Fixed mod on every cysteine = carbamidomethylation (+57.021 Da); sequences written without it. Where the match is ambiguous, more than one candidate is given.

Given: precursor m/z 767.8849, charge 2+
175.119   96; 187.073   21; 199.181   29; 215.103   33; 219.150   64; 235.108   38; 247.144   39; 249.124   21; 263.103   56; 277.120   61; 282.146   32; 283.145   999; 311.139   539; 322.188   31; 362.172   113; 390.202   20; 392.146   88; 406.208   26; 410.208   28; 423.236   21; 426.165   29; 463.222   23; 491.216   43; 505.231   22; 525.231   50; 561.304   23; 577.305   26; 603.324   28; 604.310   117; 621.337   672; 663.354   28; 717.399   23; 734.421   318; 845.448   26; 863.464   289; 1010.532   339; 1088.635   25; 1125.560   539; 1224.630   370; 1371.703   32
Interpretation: YFVDFEIPTTFR
Probability: 99%
PTMs: none
Formula: C75H103N15O20
Theoretical neutral mass: 1533.7504 Da
Precursor error: +3.2 ppm
Share of listed intensity explained: 96%
Bond coverage: 10 of 11
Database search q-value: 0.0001
Species: Bombyx mori
Precursor neutral mass: 1533.755 Da
Fragment annotation:
  175.119 y1+
  322.188 y2+
  423.236 y3+
  621.337 y5+
  734.421 y6+
  863.464 y7+
  1010.532 y8+
  1125.560 y9+
  1224.630 y10+
  1371.703 y11+
  311.139 b2+
  410.208 b3+
  525.231 b4+
  406.208 y3-NH3+
  603.324 y5-H2O+
  604.310 y5-NH3+
  717.399 y6-NH3+
  845.448 y7-H2O+
  283.145 a2+
  215.103 int VD
  219.150 int FV-CO
  235.108 int DF-CO
  247.144 int FV
  249.124 int TF
  263.103 int DF
  277.120 int FE
  362.172 int FVD
  390.202 int FEI
  392.146 int DFE
  491.216 int VDFE
  505.231 int DFEI

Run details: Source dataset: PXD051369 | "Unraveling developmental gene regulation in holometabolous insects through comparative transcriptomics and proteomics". Taxonomy: Bombyx mori. Sample details: material: whole animal; time: egg, freshly laid (white); stage: egg. Digestion protease: trypsin. Fragment spectra were generated by HCD and measured on Orbitrap Exploris 480.